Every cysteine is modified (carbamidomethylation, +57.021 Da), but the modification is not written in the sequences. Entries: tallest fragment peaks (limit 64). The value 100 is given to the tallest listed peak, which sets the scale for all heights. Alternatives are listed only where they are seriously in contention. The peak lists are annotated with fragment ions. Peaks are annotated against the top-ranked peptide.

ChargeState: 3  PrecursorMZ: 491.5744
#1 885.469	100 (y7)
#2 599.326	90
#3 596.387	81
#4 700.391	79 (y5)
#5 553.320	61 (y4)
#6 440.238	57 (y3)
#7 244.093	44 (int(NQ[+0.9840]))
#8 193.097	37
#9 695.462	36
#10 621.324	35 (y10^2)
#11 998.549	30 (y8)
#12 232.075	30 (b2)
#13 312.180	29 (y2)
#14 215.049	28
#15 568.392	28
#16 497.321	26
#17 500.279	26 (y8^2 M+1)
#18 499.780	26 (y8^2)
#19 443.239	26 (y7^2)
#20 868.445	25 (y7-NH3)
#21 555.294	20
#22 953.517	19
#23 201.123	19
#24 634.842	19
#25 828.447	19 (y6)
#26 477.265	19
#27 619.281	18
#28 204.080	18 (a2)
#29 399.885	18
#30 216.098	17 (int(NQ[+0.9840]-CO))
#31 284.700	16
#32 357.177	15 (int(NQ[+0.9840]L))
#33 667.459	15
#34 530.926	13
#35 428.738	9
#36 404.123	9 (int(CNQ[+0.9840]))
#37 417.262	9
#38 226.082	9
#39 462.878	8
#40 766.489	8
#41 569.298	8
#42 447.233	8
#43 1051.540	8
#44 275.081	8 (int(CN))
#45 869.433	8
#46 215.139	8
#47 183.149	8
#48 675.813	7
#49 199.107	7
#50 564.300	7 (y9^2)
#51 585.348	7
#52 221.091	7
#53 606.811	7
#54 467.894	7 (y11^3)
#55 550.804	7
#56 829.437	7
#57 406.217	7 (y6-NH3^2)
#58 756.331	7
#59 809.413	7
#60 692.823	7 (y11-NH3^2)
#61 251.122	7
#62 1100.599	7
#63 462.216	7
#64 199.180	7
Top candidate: ACNQ[+0.9840]LGQFLQHR (high); alternatively ACN[+0.9840]QLGQFLQHR (very low)
Modified residues: deamidation on Q4; Elemental formula: C62H97N21O19S; Calculated mass: 1471.6990 Da; Error: +1.6 ppm; Intensity explained: 50%; Precursor neutral mass: 1471.701 Da; Stretches of unproven order: H11-R12

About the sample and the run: The sample was taken from Homo sapiens. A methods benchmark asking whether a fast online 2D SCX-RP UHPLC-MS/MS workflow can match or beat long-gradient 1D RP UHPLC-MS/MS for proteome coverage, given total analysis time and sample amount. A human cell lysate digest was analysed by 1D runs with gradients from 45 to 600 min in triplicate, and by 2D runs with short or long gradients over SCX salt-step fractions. Conditions of this sample: run type: fraction series; material: cell lysate tryptic digest; method: 2D SCX-RP UHPLC-MS/MS, long gradients; fraction: SCX 100 mM salt step. Protein cleavage by trypsin. How were the ions fragmented? By HCD.